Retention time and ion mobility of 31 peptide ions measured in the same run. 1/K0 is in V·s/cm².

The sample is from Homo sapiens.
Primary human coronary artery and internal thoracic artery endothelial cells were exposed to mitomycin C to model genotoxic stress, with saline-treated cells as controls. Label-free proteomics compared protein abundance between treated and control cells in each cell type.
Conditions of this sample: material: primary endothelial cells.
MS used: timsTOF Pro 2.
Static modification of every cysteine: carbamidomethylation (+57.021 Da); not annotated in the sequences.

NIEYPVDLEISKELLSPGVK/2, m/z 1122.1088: 55.1 min, 1/K0 1.319
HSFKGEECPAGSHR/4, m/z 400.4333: 6.0 min, 1/K0 0.725
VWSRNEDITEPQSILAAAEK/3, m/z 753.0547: 40.4 min, 1/K0 0.999
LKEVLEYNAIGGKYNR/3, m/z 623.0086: 23.3 min, 1/K0 0.898
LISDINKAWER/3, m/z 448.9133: 26.5 min, 1/K0 0.769
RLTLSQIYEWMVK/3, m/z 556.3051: 56.2 min, 1/K0 0.820
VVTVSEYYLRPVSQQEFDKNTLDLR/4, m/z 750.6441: 45.1 min, 1/K0 0.940
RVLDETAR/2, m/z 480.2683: 7.5 min, 1/K0 0.830
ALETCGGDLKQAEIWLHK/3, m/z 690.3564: 35.6 min, 1/K0 0.924
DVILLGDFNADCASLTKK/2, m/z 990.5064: 48.1 min, 1/K0 1.234
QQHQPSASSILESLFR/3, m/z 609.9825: 55.4 min, 1/K0 0.800
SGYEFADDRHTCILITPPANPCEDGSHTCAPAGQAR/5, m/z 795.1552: 33.1 min, 1/K0 1.022
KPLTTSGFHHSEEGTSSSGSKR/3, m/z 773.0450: 6.7 min, 1/K0 0.988
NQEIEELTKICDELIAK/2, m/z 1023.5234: 53.0 min, 1/K0 1.184
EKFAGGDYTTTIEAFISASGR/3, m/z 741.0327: 53.9 min, 1/K0 0.956
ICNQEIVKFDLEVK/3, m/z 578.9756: 38.8 min, 1/K0 0.856
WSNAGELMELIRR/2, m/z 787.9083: 47.9 min, 1/K0 1.067
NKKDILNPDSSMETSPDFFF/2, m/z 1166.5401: 53.2 min, 1/K0 1.234
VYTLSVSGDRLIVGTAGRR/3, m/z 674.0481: 33.4 min, 1/K0 0.947
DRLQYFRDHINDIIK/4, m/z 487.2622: 39.5 min, 1/K0 0.774
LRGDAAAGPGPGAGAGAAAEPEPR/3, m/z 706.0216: 13.0 min, 1/K0 0.882
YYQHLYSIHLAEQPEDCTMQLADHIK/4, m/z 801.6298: 40.3 min, 1/K0 0.999
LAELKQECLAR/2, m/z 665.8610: 15.6 min, 1/K0 0.981
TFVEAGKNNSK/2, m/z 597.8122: 7.4 min, 1/K0 0.922
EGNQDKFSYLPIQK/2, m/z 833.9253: 28.7 min, 1/K0 1.052
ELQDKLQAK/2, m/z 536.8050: 9.8 min, 1/K0 0.872
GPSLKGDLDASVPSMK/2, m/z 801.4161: 27.5 min, 1/K0 1.034
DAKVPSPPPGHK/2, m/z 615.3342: 7.8 min, 1/K0 0.895
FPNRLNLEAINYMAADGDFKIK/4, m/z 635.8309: 52.0 min, 1/K0 0.909
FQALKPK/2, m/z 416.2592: 10.0 min, 1/K0 0.785
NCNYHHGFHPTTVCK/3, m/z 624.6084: 8.2 min, 1/K0 0.839